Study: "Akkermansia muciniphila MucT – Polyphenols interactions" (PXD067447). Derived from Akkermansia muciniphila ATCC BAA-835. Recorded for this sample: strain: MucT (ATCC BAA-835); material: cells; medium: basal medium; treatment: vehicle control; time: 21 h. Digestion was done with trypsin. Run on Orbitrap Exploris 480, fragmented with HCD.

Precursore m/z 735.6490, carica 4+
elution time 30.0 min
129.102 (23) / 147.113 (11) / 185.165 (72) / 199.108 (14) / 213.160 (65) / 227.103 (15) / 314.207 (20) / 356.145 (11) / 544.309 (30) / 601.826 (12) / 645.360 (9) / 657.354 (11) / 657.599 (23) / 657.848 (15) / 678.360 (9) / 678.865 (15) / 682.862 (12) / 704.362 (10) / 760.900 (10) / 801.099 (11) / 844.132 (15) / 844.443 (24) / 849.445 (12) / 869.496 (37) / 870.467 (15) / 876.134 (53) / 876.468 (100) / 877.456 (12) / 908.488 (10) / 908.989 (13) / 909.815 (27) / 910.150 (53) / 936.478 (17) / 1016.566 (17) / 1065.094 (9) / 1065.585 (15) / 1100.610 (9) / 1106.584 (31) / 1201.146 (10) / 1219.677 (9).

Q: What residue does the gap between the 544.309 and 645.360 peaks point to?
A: Gap of 101.051 observed, consistent with residue mass 101.048 for threonine (T).

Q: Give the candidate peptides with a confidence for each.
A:
1. VLTPEEAASLIKHGHHIGLSGFTPAGTAK - 99%

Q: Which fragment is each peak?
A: y1-H2O (129.10) | y1 (147.11) | a2 (185.17) | TP internal (199.11) | b2 (213.16) | PE internal (227.10) | b3 (314.21) | PEE internal (356.15) | y6 (544.31) | y13-NH3²⁺ (601.83) | y7 (645.36) | y26⁴⁺ (657.35) | y14²⁺ (678.87) | y17²⁺ (844.44) | y9 (849.45) | y26³⁺ (876.13) | y26³⁺ iso1 (876.47) | y18²⁺ (908.49) | b17-NH3²⁺ (908.99) | y27³⁺ (909.82) | y27³⁺ iso1 (910.15) | y10 (936.48) | y21²⁺ (1065.09) | b21-H2O²⁺ (1065.59) | y22²⁺ (1100.61) | y12 (1106.58) | y13 (1219.68)